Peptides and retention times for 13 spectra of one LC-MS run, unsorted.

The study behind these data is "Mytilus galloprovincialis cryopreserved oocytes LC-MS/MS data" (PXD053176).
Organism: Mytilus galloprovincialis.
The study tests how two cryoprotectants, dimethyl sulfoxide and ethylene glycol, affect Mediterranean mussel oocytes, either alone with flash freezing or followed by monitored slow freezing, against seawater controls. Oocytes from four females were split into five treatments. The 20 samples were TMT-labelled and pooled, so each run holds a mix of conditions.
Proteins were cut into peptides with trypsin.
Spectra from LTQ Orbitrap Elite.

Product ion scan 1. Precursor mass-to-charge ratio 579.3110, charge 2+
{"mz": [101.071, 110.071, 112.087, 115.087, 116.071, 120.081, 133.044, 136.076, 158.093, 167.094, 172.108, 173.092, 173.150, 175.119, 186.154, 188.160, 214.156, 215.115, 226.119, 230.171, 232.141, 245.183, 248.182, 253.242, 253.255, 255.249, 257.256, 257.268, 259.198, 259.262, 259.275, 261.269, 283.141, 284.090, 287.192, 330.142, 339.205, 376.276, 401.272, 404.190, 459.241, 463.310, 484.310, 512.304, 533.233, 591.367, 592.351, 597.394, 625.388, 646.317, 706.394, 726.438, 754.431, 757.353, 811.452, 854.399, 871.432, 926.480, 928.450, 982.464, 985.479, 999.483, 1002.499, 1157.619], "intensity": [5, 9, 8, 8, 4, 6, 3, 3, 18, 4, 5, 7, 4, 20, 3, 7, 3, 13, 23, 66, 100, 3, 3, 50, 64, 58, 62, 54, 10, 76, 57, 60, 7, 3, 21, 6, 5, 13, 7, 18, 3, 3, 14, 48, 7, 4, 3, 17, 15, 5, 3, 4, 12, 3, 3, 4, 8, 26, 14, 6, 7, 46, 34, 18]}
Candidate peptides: {"[TMT6plex]-GPQIEGN[Deamidated]GR": "confident"}
Annotated peaks:
Imm-Q: 101.071
Imm-R-NH3: 112.087
y(1)-NH3: 158.093
y(1): 175.119
y(2)-NH3: 215.115
cleaved tag: 230.171
y(2): 232.141
a(1): 259.198
b(1): 287.192
y(3)-NH3: 330.142
internal-PQI: 339.205
y(4): 404.190
a(3): 484.310
b(3): 512.304
y(5): 533.233
a(4): 597.394
b(4): 625.388
y(6): 646.317
a(5): 726.438
b(5): 754.431
y(7)-NH3: 757.353
b(6): 811.452
y(8)-NH3: 854.399
y(8): 871.432
b(7): 926.480
prec: 1157.619
RT (min): 58.8

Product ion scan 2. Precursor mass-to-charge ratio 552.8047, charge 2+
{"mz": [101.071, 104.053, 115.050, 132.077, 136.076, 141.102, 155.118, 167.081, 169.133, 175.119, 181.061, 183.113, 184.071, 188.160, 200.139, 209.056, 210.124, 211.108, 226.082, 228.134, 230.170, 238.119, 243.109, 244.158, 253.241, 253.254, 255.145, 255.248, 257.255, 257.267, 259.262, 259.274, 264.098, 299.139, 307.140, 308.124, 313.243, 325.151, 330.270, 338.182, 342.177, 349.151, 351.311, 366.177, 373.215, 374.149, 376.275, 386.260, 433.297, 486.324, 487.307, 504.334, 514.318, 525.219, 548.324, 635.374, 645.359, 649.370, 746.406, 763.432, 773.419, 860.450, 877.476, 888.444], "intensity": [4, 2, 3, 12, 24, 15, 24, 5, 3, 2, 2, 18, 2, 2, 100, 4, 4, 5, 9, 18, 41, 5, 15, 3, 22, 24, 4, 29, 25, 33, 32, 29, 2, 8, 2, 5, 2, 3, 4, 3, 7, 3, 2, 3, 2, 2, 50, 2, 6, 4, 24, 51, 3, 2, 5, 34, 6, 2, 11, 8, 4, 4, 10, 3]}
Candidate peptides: {"NINQMQK[TMT6plex]": "confident"}
Annotated peaks:
Imm-Q: 101.071
Imm-M: 104.053
a(2): 200.139
b(2)-H2O: 210.124
b(2)-NH3: 211.108
b(2): 228.134
cleaved tag: 230.170
internal-NQ: 243.109
b(3)-NH3: 325.151
b(3): 342.177
internal-NQM: 374.149
y(1): 376.275
y(2)-H2O: 486.324
y(2)-NH3: 487.307
y(2): 504.334
y(3): 635.374
y(4)-NH3: 746.406
y(4): 763.432
y(5)-NH3: 860.450
y(5): 877.476
RT (min): 56.2

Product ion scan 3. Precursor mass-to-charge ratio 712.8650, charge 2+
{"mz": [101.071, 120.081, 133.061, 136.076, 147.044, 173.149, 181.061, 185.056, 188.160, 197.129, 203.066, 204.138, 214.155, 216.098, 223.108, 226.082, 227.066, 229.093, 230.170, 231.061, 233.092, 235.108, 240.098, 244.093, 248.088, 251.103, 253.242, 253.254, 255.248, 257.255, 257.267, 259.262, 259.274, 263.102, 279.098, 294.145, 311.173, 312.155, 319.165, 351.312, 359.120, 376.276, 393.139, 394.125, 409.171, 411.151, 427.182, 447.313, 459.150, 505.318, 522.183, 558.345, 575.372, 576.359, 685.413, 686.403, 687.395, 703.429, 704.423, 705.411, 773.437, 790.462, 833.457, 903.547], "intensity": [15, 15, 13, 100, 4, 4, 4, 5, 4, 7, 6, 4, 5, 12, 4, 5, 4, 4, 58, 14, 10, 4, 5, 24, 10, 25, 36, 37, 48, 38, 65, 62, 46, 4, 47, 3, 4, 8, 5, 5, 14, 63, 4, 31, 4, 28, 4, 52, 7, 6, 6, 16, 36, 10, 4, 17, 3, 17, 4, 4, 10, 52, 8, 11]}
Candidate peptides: {"YDDQLSQQAK[TMT6plex]": "confident"}
Annotated peaks:
Imm-Q: 101.071
Imm-Y: 136.076
internal-DD-CO: 203.066
internal-SQ: 216.098
cleaved tag: 230.170
internal-DD: 231.061
internal-DQ: 244.093
a(2): 251.103
b(2): 279.098
internal-DDQ: 359.120
y(1): 376.276
b(3): 394.125
y(2): 447.313
b(4): 522.183
y(3)-NH3: 558.345
y(3): 575.372
y(4)-NH3: 686.403
y(4): 703.429
y(5)-NH3: 773.437
y(5): 790.462
y(6): 903.547
RT (min): 68.3

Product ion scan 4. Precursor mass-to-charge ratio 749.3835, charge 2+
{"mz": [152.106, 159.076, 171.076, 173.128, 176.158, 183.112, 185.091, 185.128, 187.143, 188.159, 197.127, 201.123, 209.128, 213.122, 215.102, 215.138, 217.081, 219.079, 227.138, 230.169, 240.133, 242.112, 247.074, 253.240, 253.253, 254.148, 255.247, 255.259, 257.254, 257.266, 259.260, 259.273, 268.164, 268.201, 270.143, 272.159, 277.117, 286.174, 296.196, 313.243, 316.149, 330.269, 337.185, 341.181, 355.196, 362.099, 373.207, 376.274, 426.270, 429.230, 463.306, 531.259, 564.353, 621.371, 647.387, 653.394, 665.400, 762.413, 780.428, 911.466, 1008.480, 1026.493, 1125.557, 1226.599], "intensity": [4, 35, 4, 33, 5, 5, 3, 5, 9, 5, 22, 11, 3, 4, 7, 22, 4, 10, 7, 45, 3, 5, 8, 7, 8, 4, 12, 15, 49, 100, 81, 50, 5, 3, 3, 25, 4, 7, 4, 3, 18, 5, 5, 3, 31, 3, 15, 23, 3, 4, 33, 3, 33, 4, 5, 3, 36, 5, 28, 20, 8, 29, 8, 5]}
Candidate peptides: {"SALTVDMDTTSK[TMT6plex]": "confident"}
Annotated peaks:
b(2): 159.076
cleaved tag: 230.169
b(3)-H2O: 254.148
internal-ALT-H2O: 268.164
b(3): 272.159
internal-ALT: 286.174
internal-TVD: 316.149
b(4)-H2O: 355.196
internal-DMD: 362.099
b(4): 373.207
y(1): 376.274
internal-LTVD: 429.230
y(2): 463.306
y(3): 564.353
y(4)-H2O: 647.387
y(4): 665.400
y(5)-H2O: 762.413
y(5): 780.428
y(6): 911.466
y(7)-H2O: 1008.480
y(7): 1026.493
y(8): 1125.557
y(9): 1226.599
RT (min): 94.4

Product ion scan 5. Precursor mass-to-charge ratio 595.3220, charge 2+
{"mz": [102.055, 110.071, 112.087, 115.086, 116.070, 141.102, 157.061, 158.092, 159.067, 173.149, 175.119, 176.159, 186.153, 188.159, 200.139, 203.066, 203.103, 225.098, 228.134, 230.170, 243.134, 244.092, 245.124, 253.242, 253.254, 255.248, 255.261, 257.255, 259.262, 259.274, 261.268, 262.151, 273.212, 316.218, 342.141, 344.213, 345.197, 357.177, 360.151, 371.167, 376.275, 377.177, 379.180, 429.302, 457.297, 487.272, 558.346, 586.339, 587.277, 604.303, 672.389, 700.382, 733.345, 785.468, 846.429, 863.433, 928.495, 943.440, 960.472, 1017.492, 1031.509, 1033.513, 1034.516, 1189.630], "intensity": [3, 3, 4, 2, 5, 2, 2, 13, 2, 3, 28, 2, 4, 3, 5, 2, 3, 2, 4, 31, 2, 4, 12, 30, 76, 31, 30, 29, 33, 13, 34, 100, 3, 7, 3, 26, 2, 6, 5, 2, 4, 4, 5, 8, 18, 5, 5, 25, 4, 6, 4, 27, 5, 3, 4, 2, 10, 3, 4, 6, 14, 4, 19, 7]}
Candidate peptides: {"[TMT6plex]-NIENIN[Deamidated]SR": "confident"}
Annotated peaks:
Imm-E: 102.055
Imm-R-NH3: 112.087
y(1)-NH3: 158.092
y(1): 175.119
cleaved tag: 230.170
y(2)-NH3: 245.124
y(2): 262.151
a(1): 316.218
b(1): 344.213
internal-IEN: 357.177
y(3)-NH3: 360.151
y(3): 377.177
a(2): 429.302
b(2): 457.297
a(3): 558.346
b(3): 586.339
y(5)-NH3: 587.277
y(5): 604.303
a(4): 672.389
b(4): 700.382
y(6): 733.345
y(7): 846.429
b(6): 928.495
prec: 1189.630
RT (min): 73.5

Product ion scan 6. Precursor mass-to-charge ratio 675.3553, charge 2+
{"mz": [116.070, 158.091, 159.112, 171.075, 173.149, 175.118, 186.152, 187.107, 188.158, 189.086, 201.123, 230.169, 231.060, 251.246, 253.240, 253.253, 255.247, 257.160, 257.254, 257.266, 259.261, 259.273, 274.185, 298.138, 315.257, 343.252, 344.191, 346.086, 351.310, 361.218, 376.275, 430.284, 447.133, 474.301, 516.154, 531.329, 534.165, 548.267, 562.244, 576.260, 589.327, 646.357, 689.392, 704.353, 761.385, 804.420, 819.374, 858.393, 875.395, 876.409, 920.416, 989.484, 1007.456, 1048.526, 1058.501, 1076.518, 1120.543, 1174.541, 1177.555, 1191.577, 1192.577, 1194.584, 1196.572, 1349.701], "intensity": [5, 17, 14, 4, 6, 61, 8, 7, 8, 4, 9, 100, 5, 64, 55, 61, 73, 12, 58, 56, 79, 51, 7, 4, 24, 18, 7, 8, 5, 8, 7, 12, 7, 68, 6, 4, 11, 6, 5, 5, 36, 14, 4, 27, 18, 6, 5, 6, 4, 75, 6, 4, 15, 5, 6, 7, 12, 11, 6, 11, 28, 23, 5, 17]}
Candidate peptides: {"[TMT6plex]-LSTDDDLSVR": "confident"}
Annotated peaks:
y(1)-NH3: 158.091
y(1): 175.118
cleaved tag: 230.169
y(2)-NH3: 257.160
y(2): 274.185
a(1): 315.257
b(1): 343.252
y(3)-NH3: 344.191
internal-DDD: 346.086
y(3): 361.218
b(2): 430.284
internal-TDDD: 447.133
y(4): 474.301
b(3): 531.329
y(5): 589.327
b(4): 646.357
y(6): 704.353
b(5): 761.385
y(7): 819.374
b(6)-H2O: 858.393
b(6): 876.409
y(8): 920.416
b(7): 989.484
y(9): 1007.456
a(8): 1048.526
b(8)-H2O: 1058.501
b(8): 1076.518
prec: 1349.701
RT (min): 96.0

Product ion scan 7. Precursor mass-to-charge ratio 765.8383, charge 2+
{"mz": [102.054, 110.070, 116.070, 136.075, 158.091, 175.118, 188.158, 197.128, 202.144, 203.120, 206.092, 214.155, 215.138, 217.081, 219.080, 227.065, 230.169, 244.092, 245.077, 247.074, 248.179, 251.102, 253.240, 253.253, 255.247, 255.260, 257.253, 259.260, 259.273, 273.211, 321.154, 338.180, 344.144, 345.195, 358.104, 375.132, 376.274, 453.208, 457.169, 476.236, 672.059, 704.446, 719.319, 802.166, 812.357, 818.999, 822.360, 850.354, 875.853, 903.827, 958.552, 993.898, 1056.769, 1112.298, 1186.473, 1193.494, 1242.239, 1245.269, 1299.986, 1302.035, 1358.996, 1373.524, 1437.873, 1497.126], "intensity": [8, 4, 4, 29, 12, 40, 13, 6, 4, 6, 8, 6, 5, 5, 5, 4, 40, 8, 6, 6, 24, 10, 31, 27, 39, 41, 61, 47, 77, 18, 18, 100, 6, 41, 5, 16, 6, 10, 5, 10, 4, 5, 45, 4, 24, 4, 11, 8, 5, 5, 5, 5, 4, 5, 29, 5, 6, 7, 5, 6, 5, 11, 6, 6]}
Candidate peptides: {"[TMT6plex]-N[Deamidated]MQDMVEDYR": "confident"}
Annotated peaks:
Imm-E: 102.054
Imm-Y: 136.075
y(1)-NH3: 158.091
y(1): 175.118
cleaved tag: 230.169
y(2)-NH3: 321.154
y(2): 338.180
internal-VED: 344.144
b(1): 345.195
internal-MQD: 375.132
y(3): 453.208
b(2): 476.236
b(4): 719.319
y(6): 812.357
a(5): 822.360
b(5): 850.354
y(9): 1186.473
b(8): 1193.494
RT (min): 118.4

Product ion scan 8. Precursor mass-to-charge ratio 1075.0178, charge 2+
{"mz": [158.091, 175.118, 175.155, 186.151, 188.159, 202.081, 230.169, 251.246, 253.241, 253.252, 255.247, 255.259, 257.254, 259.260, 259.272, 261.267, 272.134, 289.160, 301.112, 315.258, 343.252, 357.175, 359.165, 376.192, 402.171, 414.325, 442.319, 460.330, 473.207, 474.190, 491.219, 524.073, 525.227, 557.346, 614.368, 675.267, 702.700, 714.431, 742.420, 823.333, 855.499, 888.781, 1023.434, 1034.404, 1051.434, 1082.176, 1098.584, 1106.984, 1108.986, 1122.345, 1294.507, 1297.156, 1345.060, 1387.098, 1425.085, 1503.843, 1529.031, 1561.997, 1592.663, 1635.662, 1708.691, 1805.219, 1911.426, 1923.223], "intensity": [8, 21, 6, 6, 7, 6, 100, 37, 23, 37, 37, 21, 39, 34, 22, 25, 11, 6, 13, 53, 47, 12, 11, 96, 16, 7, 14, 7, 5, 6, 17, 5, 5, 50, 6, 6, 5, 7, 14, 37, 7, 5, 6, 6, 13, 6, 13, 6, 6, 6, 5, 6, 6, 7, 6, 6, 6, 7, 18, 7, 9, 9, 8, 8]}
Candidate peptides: {"[TMT6plex]-IVN[Deamidated]GQLQDIDMNSN[Deamidated]SNR": "confident"}
Annotated peaks:
y(1)-NH3: 158.091
y(1): 175.118
internal-NS: 202.081
cleaved tag: 230.169
y(2)-NH3: 272.134
y(2): 289.160
internal-N[Deamidated]GQ: 301.112
a(1): 315.258
b(1): 343.252
internal-LQD: 357.175
y(3)-NH3: 359.165
y(3): 376.192
a(2): 414.325
b(2): 442.319
y(4)-H2O: 473.207
y(4)-NH3: 474.190
y(4): 491.219
b(3): 557.346
b(4): 614.368
y(6)-NH3: 675.267
a(5): 714.431
b(5): 742.420
y(7): 823.333
b(6): 855.499
y(9)-NH3: 1034.404
y(9): 1051.434
b(8): 1098.584
y(11): 1294.507
y(14): 1592.663
RT (min): 128.8

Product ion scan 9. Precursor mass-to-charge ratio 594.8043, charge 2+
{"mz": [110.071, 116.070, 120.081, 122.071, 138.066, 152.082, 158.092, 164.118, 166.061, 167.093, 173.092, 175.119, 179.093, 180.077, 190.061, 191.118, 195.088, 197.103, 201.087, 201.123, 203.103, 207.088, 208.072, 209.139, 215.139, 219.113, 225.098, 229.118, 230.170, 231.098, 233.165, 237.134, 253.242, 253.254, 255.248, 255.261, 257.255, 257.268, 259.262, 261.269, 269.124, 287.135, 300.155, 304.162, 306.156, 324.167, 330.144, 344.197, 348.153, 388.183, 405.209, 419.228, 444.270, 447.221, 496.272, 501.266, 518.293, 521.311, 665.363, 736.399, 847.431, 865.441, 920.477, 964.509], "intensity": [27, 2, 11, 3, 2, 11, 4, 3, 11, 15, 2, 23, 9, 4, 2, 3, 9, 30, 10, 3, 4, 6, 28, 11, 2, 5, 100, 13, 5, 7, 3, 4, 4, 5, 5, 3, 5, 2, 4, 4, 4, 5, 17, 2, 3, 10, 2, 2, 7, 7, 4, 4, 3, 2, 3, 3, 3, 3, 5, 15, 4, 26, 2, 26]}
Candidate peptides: {"SHVEAFLTER": "confident"}
Annotated peaks:
Imm-H: 110.071
Imm-F: 120.081
y(1)-NH3: 158.092
internal-EA-CO: 173.092
y(1): 175.119
internal-AF-CO: 191.118
a(2): 197.103
internal-EA: 201.087
internal-VE-CO: 201.123
internal-TE-CO: 203.103
b(2)-H2O: 207.088
internal-HV-CO: 209.139
internal-LT: 215.139
internal-AF: 219.113
b(2): 225.098
internal-VE: 229.118
internal-TE: 231.098
internal-HV: 237.134
y(2)-NH3: 287.135
internal-VEA: 300.155
y(2): 304.162
b(3)-H2O: 306.156
b(3): 324.167
internal-EAF-H2O: 330.144
internal-EAF: 348.153
y(3)-NH3: 388.183
y(3): 405.209
internal-VEAF: 447.221
y(4)-NH3: 501.266
y(4): 518.293
y(5): 665.363
y(6): 736.399
y(7)-H2O: 847.431
y(7): 865.441
y(8): 964.509
RT (min): 69.6

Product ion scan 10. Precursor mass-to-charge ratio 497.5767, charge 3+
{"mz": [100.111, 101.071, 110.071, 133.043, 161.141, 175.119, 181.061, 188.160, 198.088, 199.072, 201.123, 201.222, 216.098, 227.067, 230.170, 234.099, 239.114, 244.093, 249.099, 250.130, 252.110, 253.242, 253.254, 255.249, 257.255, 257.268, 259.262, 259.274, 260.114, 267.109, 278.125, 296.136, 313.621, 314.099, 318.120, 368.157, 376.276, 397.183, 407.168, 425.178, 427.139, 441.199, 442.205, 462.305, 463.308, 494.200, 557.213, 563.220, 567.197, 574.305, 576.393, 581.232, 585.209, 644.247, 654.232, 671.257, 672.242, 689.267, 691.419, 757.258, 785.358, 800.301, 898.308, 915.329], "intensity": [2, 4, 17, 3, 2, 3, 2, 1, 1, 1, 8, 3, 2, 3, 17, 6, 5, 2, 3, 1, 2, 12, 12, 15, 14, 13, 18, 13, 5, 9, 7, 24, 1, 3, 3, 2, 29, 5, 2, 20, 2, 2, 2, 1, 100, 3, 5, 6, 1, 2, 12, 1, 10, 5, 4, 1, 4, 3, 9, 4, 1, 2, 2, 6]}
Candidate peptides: {"GTHEC[Carbamidomethyl]SQDISK[TMT6plex]": "confident"}
Annotated peaks:
Imm-Q: 101.071
Imm-H: 110.071
Imm-C(cam): 133.043
internal-SQ-H2O: 198.088
internal-IS: 201.123
internal-SQ: 216.098
cleaved tag: 230.170
internal-TH: 239.114
internal-QD: 244.093
internal-HE-H2O: 249.099
internal-HE: 267.109
b(3)-H2O: 278.125
b(3): 296.136
internal-THE: 368.157
y(1): 376.276
a(4): 397.183
b(4)-H2O: 407.168
b(4): 425.178
internal-HEC[Carbamidomethyl]: 427.139
y(2): 463.308
a(5): 557.213
b(5)-H2O: 567.197
y(3): 576.393
b(5): 585.209
a(6): 644.247
b(6)-H2O: 654.232
b(6): 672.242
y(4): 691.419
b(7): 800.301
b(8)-NH3: 898.308
b(8): 915.329
RT (min): 41.9

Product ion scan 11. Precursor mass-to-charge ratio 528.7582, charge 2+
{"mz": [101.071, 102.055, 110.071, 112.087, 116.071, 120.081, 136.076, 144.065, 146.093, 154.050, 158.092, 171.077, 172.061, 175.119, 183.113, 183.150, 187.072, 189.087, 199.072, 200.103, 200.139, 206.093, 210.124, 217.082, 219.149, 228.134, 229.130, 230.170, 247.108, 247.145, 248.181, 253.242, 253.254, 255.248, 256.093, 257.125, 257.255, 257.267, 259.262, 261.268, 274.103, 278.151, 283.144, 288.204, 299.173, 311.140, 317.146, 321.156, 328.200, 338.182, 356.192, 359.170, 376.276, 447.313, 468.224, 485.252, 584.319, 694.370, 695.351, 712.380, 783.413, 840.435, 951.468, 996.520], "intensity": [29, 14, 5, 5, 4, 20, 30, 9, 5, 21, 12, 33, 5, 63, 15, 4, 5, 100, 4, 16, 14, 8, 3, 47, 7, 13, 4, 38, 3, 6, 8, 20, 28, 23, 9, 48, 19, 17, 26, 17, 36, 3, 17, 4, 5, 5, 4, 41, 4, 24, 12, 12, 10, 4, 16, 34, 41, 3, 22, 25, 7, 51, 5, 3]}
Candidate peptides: {"SEGAQVFYR": "confident"}
Annotated peaks:
Imm-Q: 101.071
Imm-E: 102.055
Imm-R-NH3: 112.087
Imm-F: 120.081
Imm-Y: 136.076
y(1)-NH3: 158.092
y(1): 175.119
internal-EG: 187.072
a(2): 189.087
b(2)-H2O: 199.072
internal-AQ: 200.103
internal-QV-CO: 200.139
b(2): 217.082
internal-VF-CO: 219.149
internal-QV: 228.134
internal-VF: 247.145
b(3)-H2O: 256.093
internal-GAQ: 257.125
b(3): 274.103
internal-FY-CO: 283.144
internal-AQV: 299.173
internal-FY: 311.140
y(2)-NH3: 321.156
y(2): 338.182
internal-GAQV: 356.192
y(3)-NH3: 468.224
y(3): 485.252
y(4): 584.319
y(5)-NH3: 695.351
y(5): 712.380
y(6): 783.413
y(7): 840.435
y(8)-H2O: 951.468
RT (min): 68.0

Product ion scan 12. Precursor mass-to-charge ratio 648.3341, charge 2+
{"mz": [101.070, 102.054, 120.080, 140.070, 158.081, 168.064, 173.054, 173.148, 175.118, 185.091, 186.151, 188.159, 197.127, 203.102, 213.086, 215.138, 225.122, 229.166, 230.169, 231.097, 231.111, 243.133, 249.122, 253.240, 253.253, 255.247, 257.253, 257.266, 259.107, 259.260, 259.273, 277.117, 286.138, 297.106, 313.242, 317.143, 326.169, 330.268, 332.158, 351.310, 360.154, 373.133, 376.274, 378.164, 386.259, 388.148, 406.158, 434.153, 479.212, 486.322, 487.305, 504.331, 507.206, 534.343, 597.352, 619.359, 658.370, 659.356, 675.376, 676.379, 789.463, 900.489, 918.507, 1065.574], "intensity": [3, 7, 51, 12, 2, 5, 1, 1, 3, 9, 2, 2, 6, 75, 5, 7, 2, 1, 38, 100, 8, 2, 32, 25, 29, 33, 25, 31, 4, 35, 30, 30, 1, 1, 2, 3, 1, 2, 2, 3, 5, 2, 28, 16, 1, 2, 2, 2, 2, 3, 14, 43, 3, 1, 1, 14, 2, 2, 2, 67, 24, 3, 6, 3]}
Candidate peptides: {"TEFEIGDQK[TMT6plex]": "confident"}
Annotated peaks:
Imm-Q: 101.070
Imm-E: 102.054
Imm-F: 120.080
internal-GD: 173.054
a(2): 203.102
b(2)-H2O: 213.086
internal-EI-CO: 215.138
internal-EI-H2O: 225.122
cleaved tag: 230.169
b(2): 231.097
internal-EI: 243.133
internal-EF-CO: 249.122
internal-EF-H2O: 259.107
internal-EF: 277.117
internal-IGD: 286.138
b(3)-H2O: 360.154
y(1): 376.274
b(3): 378.164
internal-EFE-H2O: 388.148
internal-EFE: 406.158
a(4): 479.212
y(2)-H2O: 486.322
y(2)-NH3: 487.305
y(2): 504.331
b(4): 507.206
y(3): 619.359
y(4)-H2O: 658.370
y(4)-NH3: 659.356
y(4): 676.379
y(5): 789.463
y(6)-H2O: 900.489
y(6): 918.507
y(7): 1065.574
RT (min): 90.0

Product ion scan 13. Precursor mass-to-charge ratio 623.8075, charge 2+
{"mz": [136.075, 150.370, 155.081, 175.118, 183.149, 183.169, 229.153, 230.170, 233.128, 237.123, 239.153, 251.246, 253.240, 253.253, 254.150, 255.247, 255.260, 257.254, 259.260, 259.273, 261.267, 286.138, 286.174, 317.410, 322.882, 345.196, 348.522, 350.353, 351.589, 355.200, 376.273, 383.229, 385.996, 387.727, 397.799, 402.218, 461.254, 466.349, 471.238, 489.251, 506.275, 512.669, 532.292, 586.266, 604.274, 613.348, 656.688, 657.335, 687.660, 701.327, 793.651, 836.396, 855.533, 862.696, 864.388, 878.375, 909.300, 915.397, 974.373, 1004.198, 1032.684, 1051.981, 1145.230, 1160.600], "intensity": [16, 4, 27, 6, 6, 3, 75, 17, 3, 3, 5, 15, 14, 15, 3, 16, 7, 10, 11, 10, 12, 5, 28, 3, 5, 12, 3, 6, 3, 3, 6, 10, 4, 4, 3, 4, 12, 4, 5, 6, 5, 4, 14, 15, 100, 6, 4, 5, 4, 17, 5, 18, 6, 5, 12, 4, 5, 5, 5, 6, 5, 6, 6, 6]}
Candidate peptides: {"[TMT6plex]-DGSDPYPGPI": "confident"}
Annotated peaks:
Imm-Y: 136.075
internal-PG: 155.081
y(2): 229.153
cleaved tag: 230.170
y(3): 286.174
b(1): 345.196
y(4): 383.229
b(2): 402.218
a(3): 461.254
b(3)-H2O: 471.238
b(3): 489.251
b(4)-H2O: 586.266
b(4): 604.274
b(5): 701.327
a(6): 836.396
b(6): 864.388
RT (min): 120.0